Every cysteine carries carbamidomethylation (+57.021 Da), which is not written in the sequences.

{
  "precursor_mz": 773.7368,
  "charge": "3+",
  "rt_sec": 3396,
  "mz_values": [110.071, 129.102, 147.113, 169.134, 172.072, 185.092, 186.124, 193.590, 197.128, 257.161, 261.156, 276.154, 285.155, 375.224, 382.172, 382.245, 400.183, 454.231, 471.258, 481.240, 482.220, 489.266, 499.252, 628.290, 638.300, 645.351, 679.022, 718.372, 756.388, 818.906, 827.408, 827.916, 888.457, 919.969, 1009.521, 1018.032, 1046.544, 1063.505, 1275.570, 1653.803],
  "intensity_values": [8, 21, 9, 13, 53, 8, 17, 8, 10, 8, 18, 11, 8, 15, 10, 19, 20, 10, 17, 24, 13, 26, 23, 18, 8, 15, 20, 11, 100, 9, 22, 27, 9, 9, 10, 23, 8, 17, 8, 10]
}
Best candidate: GNIPVGKPGSGATHNTLGATLDNK
Match probability: 0.90
Modifications: none
Molecular formula: C98H163N31O34
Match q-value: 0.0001
Precursor neutral mass: 2318.189 Da
Peak annotations: 147.113 (y1) | 261.156 (y2) | 489.266 (y4) | 718.372 (y7) | 1046.544 (y10) | 1653.803 (y17) | 827.408 (y17++) | 919.969 (y19++) | 1018.032 (y21++) | 679.022 (y21+++) | 172.072 (b2) | 285.155 (b3) | 129.102 (y1-H2O) | 471.258 (y4-H2O) | 818.906 (y17-NH3++) | 1009.521 (y21-NH3++) | 257.161 (a3) | 382.245 (internal PVGK) | 110.071 (immonium H) | 827.916 (y17++ iso1)

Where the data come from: Protease used: trypsin. MS/MS fragmentation: HCD.